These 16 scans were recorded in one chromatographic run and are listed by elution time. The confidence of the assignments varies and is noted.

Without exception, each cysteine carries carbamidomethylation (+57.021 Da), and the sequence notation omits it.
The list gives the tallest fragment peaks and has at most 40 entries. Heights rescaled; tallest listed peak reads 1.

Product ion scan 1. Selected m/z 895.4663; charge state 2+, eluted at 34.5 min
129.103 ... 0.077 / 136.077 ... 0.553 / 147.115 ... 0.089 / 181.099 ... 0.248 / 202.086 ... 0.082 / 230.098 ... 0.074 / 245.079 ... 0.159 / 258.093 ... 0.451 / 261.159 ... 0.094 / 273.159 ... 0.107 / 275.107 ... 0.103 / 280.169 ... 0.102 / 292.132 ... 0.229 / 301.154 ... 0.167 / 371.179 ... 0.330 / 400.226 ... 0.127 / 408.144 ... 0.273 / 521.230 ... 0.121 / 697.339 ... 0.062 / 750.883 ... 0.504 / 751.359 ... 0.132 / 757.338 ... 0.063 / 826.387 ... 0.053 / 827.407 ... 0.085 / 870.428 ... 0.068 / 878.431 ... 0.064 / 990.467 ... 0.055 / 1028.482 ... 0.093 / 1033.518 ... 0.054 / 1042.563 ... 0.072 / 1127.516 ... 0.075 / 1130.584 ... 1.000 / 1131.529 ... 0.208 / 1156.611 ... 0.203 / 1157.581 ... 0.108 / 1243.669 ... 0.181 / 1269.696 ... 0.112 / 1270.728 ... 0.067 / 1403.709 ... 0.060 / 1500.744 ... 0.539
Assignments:
| m/z | ion |
|---|---|
| 129.103 | y1-H2O |
| 136.077 | imm(Y) |
| 147.115 | y1 |
| 245.079 | b2 |
| 408.144 | b3 |
| 521.230 | b4 |
| 1042.563 | y9 |
| 1156.611 | y10 |
| 1269.696 | y11 |
Likeliest peptide: DEYLINSQTTEHIVK (prob. 0.90)
PTMs: none | Theoretical neutral mass: 1788.8894 Da | Protein match: Isoleucine--tRNA ligase, mitochondrial (IARS2, Q9NSE4) | Order not shown by the fragments: D1-E2, S7-V14

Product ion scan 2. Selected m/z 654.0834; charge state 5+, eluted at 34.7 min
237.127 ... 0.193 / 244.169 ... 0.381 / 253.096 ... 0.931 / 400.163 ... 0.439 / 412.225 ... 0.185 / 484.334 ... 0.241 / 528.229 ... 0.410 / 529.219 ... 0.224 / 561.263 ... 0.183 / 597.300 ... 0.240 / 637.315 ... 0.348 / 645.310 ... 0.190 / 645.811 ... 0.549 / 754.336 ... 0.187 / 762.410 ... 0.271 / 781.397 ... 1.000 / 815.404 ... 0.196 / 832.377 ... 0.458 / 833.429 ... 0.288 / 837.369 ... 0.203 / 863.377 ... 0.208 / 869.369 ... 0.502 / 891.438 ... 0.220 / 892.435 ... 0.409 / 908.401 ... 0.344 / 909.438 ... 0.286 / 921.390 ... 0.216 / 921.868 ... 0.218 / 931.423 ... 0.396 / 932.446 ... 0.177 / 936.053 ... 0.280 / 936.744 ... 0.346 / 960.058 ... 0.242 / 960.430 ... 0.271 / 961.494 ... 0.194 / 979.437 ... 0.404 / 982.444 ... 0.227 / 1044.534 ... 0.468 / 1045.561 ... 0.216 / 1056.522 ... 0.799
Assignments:
| m/z | ion |
|---|---|
| 754.336 | y6 |
| 863.377 | y22+++ |
| 869.369 | y7 |
| 921.390 | y16++ |
| 936.053 | y24+++ |
| 982.444 | y8 |
Likeliest peptide: GCATASMCQHAHLGDAFSMNHIDVSCCTK (prob. 0.60)

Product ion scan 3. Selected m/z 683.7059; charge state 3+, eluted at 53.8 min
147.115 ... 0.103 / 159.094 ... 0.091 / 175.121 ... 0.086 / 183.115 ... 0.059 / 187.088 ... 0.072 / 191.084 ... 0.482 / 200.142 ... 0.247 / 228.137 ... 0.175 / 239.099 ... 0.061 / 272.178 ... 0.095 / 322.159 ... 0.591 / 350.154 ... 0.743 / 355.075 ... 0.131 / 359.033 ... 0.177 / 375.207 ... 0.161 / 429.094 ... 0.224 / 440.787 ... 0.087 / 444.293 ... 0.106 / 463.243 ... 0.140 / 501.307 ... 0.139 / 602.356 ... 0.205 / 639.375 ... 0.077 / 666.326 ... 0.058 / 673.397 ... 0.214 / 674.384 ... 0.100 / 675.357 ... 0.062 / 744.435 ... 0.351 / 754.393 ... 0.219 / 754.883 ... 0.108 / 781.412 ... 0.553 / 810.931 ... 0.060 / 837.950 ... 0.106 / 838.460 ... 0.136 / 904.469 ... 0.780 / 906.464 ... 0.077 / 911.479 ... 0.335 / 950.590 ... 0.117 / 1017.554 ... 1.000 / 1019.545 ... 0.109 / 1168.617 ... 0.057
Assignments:
| m/z | ion |
|---|---|
| 175.121 | y1 |
| 200.142 | a2 |
| 228.137 | b2 |
| 375.207 | b3 |
| 666.326 | y5-NH3 |
| 675.357 | b12-NH3++ |
| 781.412 | y13++ |
| 837.950 | y14++ |
| 911.479 | y15++ |
Likeliest peptide: NIFLPATRPPCVEELHR (prob. 0.90)
PTMs: only the fixed ones | Theoretical neutral mass: 2048.0626 Da | Protein match: Actin remodeling regulator NHS (NHS, Q6T4R5) | Order not shown by the fragments: N1-I2, P5-H16

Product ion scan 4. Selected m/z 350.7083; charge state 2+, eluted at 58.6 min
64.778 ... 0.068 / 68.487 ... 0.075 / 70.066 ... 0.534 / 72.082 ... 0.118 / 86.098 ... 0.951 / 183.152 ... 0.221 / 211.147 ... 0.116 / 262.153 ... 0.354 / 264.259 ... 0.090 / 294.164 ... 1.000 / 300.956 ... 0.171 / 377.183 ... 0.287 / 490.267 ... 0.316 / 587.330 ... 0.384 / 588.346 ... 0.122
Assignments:
| m/z | ion |
|---|---|
| 70.066 | imm(P) |
| 86.098 | imm(L/I) |
| 183.152 | a2 |
| 211.147 | b2 |
| 294.164 | y6++ |
| 490.267 | y5 |
Likeliest peptide: IPSAQGK (prob. 0.85)
PTMs: none | Theoretical neutral mass: 699.3915 Da | Protein match: Olfactory receptor 1G1 (OR1G1, P47890) | Order not shown by the fragments: S3-K7

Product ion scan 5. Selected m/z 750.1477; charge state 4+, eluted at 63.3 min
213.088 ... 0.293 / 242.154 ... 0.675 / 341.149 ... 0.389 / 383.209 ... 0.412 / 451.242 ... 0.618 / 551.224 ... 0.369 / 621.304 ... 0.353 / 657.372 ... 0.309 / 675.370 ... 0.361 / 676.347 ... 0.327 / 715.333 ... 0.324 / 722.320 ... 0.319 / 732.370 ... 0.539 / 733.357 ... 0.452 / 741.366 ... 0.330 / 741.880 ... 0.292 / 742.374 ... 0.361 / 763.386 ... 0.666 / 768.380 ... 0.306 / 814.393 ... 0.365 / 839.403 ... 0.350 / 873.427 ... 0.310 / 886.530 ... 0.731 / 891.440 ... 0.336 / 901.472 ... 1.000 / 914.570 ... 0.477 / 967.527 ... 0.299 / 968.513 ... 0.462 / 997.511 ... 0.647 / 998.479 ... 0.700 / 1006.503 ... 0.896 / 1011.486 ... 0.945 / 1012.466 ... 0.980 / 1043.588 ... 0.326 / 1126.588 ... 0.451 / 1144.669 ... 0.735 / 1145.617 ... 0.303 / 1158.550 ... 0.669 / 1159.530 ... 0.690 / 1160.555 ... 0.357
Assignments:
| m/z | ion |
|---|---|
| 242.154 | b2 |
| 383.209 | internal PER |
| 451.242 | y8++ |
| 657.372 | y6-H2O |
| 675.370 | y6 |
| 676.347 | b13-NH3++ |
| 873.427 | b9 |
| 901.472 | y8 |
| 968.513 | b10-H2O |
| 997.511 | y18-H2O++ |
| 1006.503 | y18++ |
| 1126.588 | y21-NH3++ |
Likeliest peptide: IQIASESSGIPERPCVLTGTPESIEQAK (prob. 0.60)

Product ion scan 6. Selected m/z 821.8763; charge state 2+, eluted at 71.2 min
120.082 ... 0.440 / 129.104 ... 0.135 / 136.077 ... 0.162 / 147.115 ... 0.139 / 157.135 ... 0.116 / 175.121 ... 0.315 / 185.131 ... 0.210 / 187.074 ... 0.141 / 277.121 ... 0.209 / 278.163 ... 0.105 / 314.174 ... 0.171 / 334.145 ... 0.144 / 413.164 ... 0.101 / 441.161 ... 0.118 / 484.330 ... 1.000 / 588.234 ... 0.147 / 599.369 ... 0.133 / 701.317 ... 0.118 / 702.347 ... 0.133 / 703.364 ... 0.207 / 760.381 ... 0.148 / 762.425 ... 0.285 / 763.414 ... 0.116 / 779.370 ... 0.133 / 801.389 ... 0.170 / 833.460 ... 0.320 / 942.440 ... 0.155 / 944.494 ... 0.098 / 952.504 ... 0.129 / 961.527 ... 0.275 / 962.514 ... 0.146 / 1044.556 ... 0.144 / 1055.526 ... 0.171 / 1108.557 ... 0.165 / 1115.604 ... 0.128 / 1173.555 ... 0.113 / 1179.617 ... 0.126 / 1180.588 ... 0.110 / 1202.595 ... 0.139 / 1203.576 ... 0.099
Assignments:
| m/z | ion |
|---|---|
| 120.082 | imm(F) |
| 129.104 | y1-H2O |
| 136.077 | imm(Y) |
| 147.115 | y1 |
| 413.164 | a4 |
| 441.161 | b4 |
| 588.234 | b5 |
| 701.317 | b6 |
| 779.370 | y7 |
| 942.440 | y8 |
| 1055.526 | y9 |
| 1202.595 | y10 |
Likeliest peptide: GMDHFLYGLSDEMK (prob. 0.90)
PTMs: none | Theoretical neutral mass: 1641.7167 Da | Protein match: Presequence protease, mitochondrial (PITRM1, Q5JRX3) | Order not shown by the fragments: G1-H4, G8-M13

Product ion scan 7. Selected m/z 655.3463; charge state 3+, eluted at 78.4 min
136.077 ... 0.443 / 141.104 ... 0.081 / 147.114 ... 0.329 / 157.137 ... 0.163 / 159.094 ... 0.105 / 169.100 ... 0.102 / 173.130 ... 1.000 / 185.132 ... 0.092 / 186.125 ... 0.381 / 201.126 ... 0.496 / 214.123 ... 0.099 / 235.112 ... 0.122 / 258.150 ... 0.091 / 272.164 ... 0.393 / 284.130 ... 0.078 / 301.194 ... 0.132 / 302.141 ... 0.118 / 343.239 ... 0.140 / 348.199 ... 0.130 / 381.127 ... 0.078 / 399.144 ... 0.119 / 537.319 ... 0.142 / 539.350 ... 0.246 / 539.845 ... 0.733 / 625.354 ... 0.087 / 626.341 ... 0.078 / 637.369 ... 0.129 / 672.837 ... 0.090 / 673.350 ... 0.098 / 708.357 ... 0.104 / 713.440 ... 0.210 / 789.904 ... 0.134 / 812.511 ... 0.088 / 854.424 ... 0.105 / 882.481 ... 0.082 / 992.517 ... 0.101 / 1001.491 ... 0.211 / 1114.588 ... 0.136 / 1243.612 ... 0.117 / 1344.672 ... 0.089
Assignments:
| m/z | ion |
|---|---|
| 136.077 | imm(Y) |
| 147.114 | y1 |
| 258.150 | b2 |
| 343.239 | y3-H2O |
| 672.837 | b11++ |
| 789.904 | y13++ |
| 1344.672 | b11 |
Likeliest peptide: KEQTLISM(+15.99)PYHVCTLK (prob. 0.85)
PTMs: oxidation on M8 | Theoretical neutral mass: 1962.9907 Da | Protein match: Translocation protein SEC63 homolog (SEC63, Q9UGP8) | Order not shown by the fragments: K1-E2, T4-H11, V12-L15

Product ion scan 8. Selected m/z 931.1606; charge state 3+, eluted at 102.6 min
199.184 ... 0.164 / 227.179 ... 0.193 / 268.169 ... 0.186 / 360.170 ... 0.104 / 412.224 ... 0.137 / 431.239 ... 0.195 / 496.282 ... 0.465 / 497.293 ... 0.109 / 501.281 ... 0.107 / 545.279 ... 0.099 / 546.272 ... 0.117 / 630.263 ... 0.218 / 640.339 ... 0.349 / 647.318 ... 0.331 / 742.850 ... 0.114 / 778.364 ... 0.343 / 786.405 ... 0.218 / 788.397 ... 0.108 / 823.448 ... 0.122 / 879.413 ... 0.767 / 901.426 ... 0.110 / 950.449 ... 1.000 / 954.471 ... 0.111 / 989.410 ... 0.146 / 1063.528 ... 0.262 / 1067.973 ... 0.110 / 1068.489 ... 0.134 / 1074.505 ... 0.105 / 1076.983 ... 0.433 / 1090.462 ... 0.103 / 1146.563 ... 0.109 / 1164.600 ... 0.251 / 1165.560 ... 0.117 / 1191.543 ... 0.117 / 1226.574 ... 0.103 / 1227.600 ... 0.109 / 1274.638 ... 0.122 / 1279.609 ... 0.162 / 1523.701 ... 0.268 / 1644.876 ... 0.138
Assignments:
| m/z | ion |
|---|---|
| 199.184 | a2 |
| 227.179 | b2 |
| 1226.574 | y20++ |
| 1274.638 | y21-NH3++ |
| 1644.876 | y13 |
Likeliest peptide: ILLDGCTITCPCLEYENRPLLIK (prob. 0.60)

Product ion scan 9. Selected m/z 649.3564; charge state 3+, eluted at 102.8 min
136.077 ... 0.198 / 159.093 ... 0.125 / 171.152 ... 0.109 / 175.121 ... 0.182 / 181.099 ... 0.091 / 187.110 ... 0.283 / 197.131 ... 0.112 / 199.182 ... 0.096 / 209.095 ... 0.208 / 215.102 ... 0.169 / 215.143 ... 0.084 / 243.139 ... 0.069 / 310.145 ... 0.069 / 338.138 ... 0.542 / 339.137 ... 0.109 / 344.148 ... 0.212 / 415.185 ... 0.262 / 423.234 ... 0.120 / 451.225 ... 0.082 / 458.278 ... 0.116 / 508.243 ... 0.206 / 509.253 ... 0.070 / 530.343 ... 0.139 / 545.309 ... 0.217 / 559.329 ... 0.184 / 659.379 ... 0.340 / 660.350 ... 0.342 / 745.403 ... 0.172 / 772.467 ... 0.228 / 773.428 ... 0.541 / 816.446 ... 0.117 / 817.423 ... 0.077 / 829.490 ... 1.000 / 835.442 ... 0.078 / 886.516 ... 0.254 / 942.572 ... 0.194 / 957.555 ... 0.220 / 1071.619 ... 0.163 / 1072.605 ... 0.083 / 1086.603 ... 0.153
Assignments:
| m/z | ion |
|---|---|
| 159.093 | imm(W) |
| 171.152 | a2 |
| 175.121 | y1 |
| 458.278 | y4 |
| 559.329 | y5 |
| 745.403 | y6 |
| 816.446 | y7 |
Likeliest peptide: VVDTSIDSVTLAWTPVSR (prob. 0.90)
PTMs: none | Theoretical neutral mass: 1945.0157 Da | Protein match: Collagen alpha-1(VII) chain (COL7A1, Q02388) | Order not shown by the fragments: V1-L11, P15-S17

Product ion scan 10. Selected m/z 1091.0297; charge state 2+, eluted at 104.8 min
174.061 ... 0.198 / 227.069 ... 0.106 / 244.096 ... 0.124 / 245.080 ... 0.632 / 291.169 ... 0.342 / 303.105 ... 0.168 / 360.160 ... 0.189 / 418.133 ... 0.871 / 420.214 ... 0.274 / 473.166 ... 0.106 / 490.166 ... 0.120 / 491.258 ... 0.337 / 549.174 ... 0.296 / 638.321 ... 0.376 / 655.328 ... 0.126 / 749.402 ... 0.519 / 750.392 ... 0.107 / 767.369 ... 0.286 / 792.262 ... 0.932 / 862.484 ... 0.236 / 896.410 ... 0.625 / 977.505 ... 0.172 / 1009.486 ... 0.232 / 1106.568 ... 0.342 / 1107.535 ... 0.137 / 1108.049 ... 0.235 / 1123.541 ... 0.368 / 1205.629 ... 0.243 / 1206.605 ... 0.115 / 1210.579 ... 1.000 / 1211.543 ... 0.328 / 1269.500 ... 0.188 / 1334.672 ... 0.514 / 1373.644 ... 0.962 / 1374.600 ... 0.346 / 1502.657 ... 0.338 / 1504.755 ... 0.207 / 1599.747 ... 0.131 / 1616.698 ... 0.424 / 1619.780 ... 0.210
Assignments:
| m/z | ion |
|---|---|
| 360.160 | b3 |
| 749.402 | y6 |
| 862.484 | y7 |
| 977.505 | y8 |
| 1106.568 | y9 |
| 1205.629 | y10 |
| 1334.672 | y11 |
| 1504.755 | y13 |
| 1619.780 | y14 |
Likeliest peptide: VMEMADGIEVEDLPQFTTR (prob. 0.99)
PTMs: none | Theoretical neutral mass: 2180.0130 Da | Protein match: CDKN2AIP N-terminal-like protein (CDKN2AIPNL, Q96HQ2) | Order not shown by the fragments: V1-E3, M4-A5, G7-I8, P14-R19

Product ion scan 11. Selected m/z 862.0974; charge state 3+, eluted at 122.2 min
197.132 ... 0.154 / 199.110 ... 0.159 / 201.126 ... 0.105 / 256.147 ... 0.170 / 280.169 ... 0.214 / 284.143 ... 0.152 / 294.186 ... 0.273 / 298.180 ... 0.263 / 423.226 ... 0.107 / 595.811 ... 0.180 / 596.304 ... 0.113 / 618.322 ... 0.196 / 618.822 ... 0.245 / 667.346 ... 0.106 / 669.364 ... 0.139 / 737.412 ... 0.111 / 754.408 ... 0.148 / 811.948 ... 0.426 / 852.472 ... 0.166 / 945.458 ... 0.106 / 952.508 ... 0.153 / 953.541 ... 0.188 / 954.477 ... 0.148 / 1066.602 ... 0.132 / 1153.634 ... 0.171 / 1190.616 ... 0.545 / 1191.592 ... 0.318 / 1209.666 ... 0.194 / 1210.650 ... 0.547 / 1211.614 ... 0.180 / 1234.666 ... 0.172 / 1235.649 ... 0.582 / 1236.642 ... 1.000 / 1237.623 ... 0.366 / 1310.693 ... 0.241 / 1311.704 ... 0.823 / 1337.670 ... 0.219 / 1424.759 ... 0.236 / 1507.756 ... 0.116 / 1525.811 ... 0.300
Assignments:
| m/z | ion |
|---|---|
| 595.811 | y10++ |
| 945.458 | y17-NH3++ |
| 1190.616 | y10 |
| 1337.670 | y11 |
| 1507.756 | y13 |
Likeliest peptide: EAGFCIQEAAGLFPTSHSVLYMR (prob. 0.60)

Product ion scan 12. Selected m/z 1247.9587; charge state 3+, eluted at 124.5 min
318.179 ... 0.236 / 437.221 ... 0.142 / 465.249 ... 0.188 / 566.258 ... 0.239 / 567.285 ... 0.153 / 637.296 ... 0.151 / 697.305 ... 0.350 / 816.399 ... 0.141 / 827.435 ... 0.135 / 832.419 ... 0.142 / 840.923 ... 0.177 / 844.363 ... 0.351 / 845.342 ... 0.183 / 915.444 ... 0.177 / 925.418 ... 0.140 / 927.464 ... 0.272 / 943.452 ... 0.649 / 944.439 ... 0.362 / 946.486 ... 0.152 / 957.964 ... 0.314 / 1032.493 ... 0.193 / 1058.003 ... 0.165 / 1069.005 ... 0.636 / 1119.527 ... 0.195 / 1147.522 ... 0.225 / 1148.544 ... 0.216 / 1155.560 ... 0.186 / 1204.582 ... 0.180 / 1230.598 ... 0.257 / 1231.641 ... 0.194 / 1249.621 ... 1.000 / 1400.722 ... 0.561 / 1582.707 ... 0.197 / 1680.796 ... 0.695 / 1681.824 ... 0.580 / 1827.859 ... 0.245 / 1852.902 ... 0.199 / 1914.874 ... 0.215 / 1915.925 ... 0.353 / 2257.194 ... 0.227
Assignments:
| m/z | ion |
|---|---|
| 318.179 | y3 |
| 437.221 | b4 |
| 465.249 | y4 |
| 566.258 | b5 |
| 697.305 | b6 |
| 840.923 | y16++ |
| 844.363 | b7 |
| 915.444 | a8 |
| 925.418 | b8-H2O |
| 927.464 | y8 |
| 943.452 | b8 |
| 957.964 | y18++ |
| 1119.527 | a10 |
| 1147.522 | b10 |
| 1155.560 | y22++ |
| 1680.796 | y16 |
| 1681.824 | b16-H2O |
| 1827.859 | b17 |
Likeliest peptide: TPTHEMFVGFTPSPVAQPHPSAGLNVDFESVFGNK (prob. 0.90)
PTMs: none | Theoretical neutral mass: 3740.7933 Da | Protein match: Phosphatidylinositol-binding clathrin assembly protein (PICALM, Q13492) | Order not shown by the fragments: T1-H4, G9-F10, T11-S13, P14-Q17, P18-H19, P20-D27, F28-V31, G33-K35

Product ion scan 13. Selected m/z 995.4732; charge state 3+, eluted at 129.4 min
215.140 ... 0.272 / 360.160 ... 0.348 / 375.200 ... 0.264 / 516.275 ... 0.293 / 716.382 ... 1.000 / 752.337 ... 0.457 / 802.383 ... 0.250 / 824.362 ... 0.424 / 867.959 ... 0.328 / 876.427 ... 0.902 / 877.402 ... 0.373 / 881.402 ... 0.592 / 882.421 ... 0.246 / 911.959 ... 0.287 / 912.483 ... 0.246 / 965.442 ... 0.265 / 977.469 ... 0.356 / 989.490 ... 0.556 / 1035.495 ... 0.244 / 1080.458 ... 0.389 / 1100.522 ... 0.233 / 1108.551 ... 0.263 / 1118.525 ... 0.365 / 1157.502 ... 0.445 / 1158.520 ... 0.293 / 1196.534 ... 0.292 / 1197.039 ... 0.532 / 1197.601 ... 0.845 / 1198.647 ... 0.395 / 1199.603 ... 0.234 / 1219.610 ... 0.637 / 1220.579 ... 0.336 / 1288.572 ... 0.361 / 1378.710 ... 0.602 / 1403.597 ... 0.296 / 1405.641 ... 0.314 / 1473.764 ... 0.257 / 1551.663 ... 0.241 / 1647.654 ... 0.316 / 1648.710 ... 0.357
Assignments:
| m/z | ion |
|---|---|
| 375.200 | y3 |
| 716.382 | y6 |
| 802.383 | b7 |
| 965.442 | b8 |
| 989.490 | y8 |
| 1080.458 | b9 |
| 1100.522 | y9-H2O |
| 1118.525 | y9 |
| 1197.039 | y20-H2O++ |
| 1405.641 | y11 |
Likeliest peptide: VLNSCEVYDPATETWTELCPMIEAR (prob. 0.90)
PTMs: only the fixed ones | Theoretical neutral mass: 2983.3402 Da | Protein match: Kelch-like protein 7 (KLHL7, Q8IXQ5) | Order not shown by the fragments: V1-V7, P10-T14, W15-T16, L18-C19, P20-I22, E23-R25

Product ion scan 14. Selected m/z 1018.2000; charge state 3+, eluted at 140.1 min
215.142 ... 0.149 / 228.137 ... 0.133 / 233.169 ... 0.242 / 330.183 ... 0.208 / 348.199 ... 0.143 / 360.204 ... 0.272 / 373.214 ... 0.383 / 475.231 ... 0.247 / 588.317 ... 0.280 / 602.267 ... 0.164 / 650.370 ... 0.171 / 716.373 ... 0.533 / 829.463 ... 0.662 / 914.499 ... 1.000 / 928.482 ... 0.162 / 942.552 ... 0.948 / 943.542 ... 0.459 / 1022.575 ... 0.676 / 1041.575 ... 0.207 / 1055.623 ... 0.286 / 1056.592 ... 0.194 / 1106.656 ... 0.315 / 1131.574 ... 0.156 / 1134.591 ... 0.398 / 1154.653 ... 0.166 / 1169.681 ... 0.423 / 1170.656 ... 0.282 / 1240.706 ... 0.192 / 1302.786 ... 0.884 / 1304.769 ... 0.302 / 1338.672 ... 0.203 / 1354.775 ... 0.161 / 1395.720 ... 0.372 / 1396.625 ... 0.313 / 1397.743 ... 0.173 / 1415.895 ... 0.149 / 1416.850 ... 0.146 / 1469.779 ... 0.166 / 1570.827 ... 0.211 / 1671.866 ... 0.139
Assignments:
| m/z | ion |
|---|---|
| 233.169 | a2 |
| 330.183 | b3-H2O |
| 348.199 | b3 |
| 373.214 | y3 |
| 1022.575 | y9 |
Likeliest peptide: FISLMSLSSDGCIYETLIPIRPADPEK (prob. 0.60)

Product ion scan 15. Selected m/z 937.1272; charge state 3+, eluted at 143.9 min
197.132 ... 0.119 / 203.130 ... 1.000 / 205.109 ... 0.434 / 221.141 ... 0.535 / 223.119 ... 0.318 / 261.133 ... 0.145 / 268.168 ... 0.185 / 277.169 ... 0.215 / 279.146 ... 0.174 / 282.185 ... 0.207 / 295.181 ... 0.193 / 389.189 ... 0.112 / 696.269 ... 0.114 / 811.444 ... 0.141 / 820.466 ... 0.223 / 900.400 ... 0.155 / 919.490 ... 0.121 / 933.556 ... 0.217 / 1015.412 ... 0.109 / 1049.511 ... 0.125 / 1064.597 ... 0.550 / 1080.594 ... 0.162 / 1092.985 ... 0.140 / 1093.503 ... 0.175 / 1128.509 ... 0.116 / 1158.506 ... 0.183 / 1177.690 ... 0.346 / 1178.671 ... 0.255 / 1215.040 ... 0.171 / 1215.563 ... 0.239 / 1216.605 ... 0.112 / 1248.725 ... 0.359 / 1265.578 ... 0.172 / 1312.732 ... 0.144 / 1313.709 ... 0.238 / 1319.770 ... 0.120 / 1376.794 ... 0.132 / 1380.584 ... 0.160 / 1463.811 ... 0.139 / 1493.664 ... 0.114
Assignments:
| m/z | ion |
|---|---|
| 197.132 | b2 |
| 268.168 | b3 |
| 1015.412 | y8 |
| 1092.985 | y18++ |
| 1128.509 | y9 |
| 1158.506 | y19++ |
| 1215.040 | y20++ |
| 1380.584 | y11 |
| 1493.664 | y12 |
Likeliest peptide: VPAILMSSMCILLDHLDGENYMMR (prob. 0.90)
PTMs: only the fixed ones | Theoretical neutral mass: 2808.3141 Da | Protein match: Condensin complex subunit 1 (NCAPD2, Q15021) | Order not shown by the fragments: V1-P2, S7-L12, D14-H15, D17-R24

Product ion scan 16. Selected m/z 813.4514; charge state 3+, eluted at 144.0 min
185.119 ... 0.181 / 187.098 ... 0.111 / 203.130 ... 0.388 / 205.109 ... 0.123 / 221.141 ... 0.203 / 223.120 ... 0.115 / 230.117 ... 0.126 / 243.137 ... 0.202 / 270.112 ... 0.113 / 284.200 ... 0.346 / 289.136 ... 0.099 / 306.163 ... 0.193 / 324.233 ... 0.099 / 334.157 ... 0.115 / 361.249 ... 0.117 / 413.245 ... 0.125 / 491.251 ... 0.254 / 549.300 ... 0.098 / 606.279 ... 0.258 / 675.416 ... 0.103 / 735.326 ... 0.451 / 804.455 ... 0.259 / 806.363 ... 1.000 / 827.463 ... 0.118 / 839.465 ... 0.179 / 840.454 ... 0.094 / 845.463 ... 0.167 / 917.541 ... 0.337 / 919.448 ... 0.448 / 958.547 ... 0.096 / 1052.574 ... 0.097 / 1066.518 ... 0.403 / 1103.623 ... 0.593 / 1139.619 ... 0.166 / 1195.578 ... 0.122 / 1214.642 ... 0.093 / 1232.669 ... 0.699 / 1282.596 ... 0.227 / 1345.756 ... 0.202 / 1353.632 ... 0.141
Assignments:
| m/z | ion |
|---|---|
| 230.117 | b2 |
| 839.465 | y7 |
| 1052.574 | y9 |
Likeliest peptide: TQAETIVSALTALSNVSLDTIYK (prob. 0.60)

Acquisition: organism=Homo sapiens. Sample details: strain: HK-2; material: cells; treatment: sodium oxalate. Proteins were digested with trypsin. The mass spectrometer used was Q Exactive, with HCD as the fragmentation method.